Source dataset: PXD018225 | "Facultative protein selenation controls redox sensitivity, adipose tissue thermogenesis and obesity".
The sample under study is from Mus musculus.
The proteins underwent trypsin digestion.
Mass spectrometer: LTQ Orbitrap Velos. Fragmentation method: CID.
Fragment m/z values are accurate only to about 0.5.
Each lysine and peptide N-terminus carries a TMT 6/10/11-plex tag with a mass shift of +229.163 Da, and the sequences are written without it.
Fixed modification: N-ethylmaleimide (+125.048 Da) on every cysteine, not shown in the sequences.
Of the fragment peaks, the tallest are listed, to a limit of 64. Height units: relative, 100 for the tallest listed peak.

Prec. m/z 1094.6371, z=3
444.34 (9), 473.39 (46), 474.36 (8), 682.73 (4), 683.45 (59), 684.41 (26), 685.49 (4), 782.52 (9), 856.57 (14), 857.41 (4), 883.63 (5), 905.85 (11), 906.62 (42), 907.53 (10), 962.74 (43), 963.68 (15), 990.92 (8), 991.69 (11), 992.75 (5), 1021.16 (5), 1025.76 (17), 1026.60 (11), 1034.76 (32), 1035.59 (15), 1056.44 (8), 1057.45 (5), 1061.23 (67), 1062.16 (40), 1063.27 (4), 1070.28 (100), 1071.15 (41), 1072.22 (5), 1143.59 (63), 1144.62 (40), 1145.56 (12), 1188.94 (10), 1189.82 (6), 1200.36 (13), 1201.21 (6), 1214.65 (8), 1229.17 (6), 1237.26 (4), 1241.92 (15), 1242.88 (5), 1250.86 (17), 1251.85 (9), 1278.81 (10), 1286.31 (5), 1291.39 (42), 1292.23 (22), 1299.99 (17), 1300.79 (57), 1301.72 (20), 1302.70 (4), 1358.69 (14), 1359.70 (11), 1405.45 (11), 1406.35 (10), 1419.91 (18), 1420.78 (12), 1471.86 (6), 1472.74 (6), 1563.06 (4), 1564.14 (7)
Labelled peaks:
  1070.28 b16^2
  1061.23 b16-18^2
  1143.59 y8
  683.45 y4
  473.39 y2
  962.74 b13^2
  1291.39 b20-18^2
  1144.62 y8 isotope
  1034.76 b15^2
  684.41 y4 isotope
  1419.91 y22^2
  1250.86 b19^2
  1025.76 b15-18^2
  1299.99 b20^2
  1241.92 b19-18^2
  1358.69 y11
  856.57 b11^2
  1200.36 b18^2
  1405.45 b22^2
  905.85 b12^2
  1359.70 y11 isotope
  1188.94 y18^2
  444.34 b2
  782.52 y5
  474.36 y2 isotope
  1214.65 y9
  990.92 b14^2
  1471.86 y12
  883.63 y6
  1237.26 y19-18^2
Leading candidate: TIPYSDKLFGMVLGSAPYTVPLPK - 0.99
Modifications: only the fixed ones; Molecular formula: C147[13C]12H252N29[15N]3O39S; Calculated mass: 3280.8754 Da; Bond coverage: 12 of 23; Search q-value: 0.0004; Species: Mus musculus; Neutral mass: 3280.889 Da; Order not fixed by the main ion series: T1-I2, P3-D6, K7-M11, P17-Y18, P21-L22, P23-K24